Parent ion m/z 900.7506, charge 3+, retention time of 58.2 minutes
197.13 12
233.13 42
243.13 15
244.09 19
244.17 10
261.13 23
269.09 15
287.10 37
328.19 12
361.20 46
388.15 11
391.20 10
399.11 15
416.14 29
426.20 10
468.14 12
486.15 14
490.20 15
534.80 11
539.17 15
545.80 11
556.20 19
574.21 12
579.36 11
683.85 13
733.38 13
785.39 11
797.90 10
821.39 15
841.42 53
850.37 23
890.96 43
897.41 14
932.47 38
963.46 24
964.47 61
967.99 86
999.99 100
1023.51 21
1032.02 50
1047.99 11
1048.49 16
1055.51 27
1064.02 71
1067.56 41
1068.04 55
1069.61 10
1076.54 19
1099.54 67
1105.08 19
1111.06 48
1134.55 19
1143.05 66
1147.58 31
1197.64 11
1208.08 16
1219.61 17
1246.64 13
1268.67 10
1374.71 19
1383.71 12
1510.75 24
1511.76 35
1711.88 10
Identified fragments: 243.13 int EL, 244.09 int NE, 269.09 b3-H2O, 287.10 b3, 361.20 y2, 388.15 a4, 399.11 b4-NH3, 416.14 b4, 486.15 b5-NH3, 545.80 y8^2+, 556.20 b6-H2O, 574.21 b6, 683.85 y10^2+, 733.38 y11^2+, 797.90 y12^2+, 821.39 y6, 841.42 y13^2+, 890.96 y14^2+, 932.47 y15-CH4SO^2+, 964.47 y15^2+, 967.99 y16-CH4SO^2+, 999.99 y16^2+, 1032.02 y17-CH4SO^2+, 1055.51 y17-NH3^2+, 1064.02 y17^2+, 1099.54 y18^2+, 1111.06 y19-CH4SO^2+, 1134.55 y19-NH3^2+, 1143.05 y19^2+
Rank 1: DGNESAQAM[Oxidation]VSEVFELRPSFEWR
Confidence: 0.99
PTMs: oxidation on M9
Molecular formula: C117H174N32O40S
Error: +0.5 ppm
Intensity explained: 61%
Bond coverage: 14 of 22
Protein's organism: Cupriavidus necator
Observed mass: 2699.230 Da
Probably mixed in: M[Oxidation]LGGDPVVMATVGADAEPYLDYLRK (3+, m/z 899.78): 261.13 b2, 490.20 b5, 579.36 y4, 785.39 b8, 1510.75 y13

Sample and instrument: The sample analysed here came from Cupriavidus necator H16. Recorded for this sample: strain: H16 (DSM 428); genome: GCA_000009285.2; material: whole cells; setting: chemostat steady state; medium: minimal medium, ammonium limitation (fructose carbon source); dilution rate: 0.25 per hour. Digestion enzyme: trypsin. Acquisition details: instrument Q Exactive HF, fragmentation HCD.